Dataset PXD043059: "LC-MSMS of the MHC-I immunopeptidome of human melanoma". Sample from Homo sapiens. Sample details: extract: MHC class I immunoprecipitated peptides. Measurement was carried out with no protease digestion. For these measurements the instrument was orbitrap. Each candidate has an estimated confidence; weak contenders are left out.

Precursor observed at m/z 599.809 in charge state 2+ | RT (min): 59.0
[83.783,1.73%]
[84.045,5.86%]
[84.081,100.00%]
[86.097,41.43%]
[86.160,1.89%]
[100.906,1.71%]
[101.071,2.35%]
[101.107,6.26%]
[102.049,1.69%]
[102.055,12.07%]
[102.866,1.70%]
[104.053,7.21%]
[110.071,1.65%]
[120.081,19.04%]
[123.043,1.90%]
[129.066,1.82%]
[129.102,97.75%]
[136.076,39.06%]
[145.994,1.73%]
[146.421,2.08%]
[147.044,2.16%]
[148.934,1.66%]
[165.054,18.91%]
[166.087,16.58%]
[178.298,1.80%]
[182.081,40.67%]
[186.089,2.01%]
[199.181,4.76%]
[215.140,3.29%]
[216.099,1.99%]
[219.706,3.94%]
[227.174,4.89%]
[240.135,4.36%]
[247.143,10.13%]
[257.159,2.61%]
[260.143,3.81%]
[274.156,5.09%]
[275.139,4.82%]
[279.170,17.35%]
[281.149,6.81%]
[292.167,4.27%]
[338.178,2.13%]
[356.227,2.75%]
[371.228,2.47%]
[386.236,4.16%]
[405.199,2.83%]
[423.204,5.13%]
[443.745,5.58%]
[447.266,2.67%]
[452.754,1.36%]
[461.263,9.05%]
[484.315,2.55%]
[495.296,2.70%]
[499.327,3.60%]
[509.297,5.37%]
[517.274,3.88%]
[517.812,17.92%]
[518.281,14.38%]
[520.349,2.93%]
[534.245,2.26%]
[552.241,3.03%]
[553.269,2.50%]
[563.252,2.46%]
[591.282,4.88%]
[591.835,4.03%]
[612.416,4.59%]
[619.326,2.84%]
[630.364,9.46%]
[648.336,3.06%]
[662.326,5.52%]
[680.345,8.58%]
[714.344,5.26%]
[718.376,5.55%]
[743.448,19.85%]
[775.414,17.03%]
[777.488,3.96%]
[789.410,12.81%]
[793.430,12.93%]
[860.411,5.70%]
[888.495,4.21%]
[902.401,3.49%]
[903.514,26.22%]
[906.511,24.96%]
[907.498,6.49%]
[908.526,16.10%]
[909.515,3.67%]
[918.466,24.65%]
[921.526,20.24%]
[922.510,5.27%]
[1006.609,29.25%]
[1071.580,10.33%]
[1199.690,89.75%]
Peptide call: KQVFTNAEVY
Probability: 99%
Molecular formula: C55H83N13O17
Monoisotopic mass: 1197.6030 Da
Matched intensity: 29%
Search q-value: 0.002
Source protein: Tyrosine-protein kinase BAZ1B (BAZ1B, Q9UIG0)
Protein positions: 1409-1418
Species: Homo sapiens
Measured neutral mass: 1197.603 Da
Peak annotations: 182.08 is y1, 281.15 is y2, 257.16 is b2, 356.23 is b3, 718.38 is b6, 789.41 is b7, 918.47 is b8, 240.14 is b2-NH3, 101.11 is a1, 591.28 is precursor-NH3++, 84.05 is Imm-E-H2O, 84.08 is Imm-K-NH3, 101.07 is Imm-Q, 102.06 is Imm-E, 120.08 is Imm-F, 136.08 is Imm-Y
Probable co-eluting peptide: KYMTAVVKLF (2+), giving 166.09 is y1, 279.17 is y2, 423.20 is b3, 777.49 is y7, 908.53 is y8, 1071.58 is y9